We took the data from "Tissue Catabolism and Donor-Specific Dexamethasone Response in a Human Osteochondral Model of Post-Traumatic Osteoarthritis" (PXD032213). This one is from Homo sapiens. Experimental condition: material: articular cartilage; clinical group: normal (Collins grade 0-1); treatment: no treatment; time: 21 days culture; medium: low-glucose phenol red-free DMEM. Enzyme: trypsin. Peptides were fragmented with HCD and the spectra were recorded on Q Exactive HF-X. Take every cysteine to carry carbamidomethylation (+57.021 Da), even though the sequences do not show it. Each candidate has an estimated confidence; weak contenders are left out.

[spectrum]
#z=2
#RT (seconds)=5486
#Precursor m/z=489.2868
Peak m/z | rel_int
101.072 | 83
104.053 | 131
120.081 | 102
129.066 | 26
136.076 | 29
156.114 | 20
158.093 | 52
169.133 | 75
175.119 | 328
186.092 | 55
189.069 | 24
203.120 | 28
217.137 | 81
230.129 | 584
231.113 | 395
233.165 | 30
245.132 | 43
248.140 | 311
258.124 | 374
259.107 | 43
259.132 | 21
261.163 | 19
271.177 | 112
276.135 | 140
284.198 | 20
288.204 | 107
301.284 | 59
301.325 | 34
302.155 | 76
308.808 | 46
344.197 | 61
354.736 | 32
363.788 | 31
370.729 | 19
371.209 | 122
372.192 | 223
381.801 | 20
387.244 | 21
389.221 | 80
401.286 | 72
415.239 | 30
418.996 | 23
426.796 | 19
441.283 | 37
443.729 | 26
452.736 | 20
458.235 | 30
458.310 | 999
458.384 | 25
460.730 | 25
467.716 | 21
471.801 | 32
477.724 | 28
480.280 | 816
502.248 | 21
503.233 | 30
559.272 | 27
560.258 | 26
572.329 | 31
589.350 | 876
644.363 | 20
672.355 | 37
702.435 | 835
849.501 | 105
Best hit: QFLMGLLR - 99%
Chemical formula: C45H76N12O10S; Precursor mass error: +6.4 ppm; Matched intensity: 77%; Backbone bonds with an ion: 7 of 7; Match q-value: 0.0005; From protein: Matrilin-4 (MATN4, O95460); Location: 55-62; Protein's organism: Homo sapiens; Stretches of unproven order: none
Peak identities: y1 at 175.119, y2 at 288.204, y3 at 401.286, y4 at 458.310, y5 at 589.350, y6 at 702.435, y7 at 849.501, b2 at 276.135, b3 at 389.221, y1-NH3 at 158.093, y2-NH3 at 271.177, y4-NH3 at 441.283, y5-NH3 at 572.329, b2-H2O at 258.124, b2-NH3 at 259.107, b3-H2O at 371.209, b3-NH3 at 372.192, b4-H2O at 502.248, b4-NH3 at 503.233, b5-H2O at 559.272, b5-NH3 at 560.258, b6-H2O at 672.355, a1 at 101.072, a2 at 248.140, prec-H2O²⁺ at 480.280, internal MG at 189.069, internal LM-CO at 217.137, internal LM at 245.132, internal GLL at 284.198, internal LMG at 302.155, internal LMGL at 415.239, M immonium at 104.053, F immonium at 120.081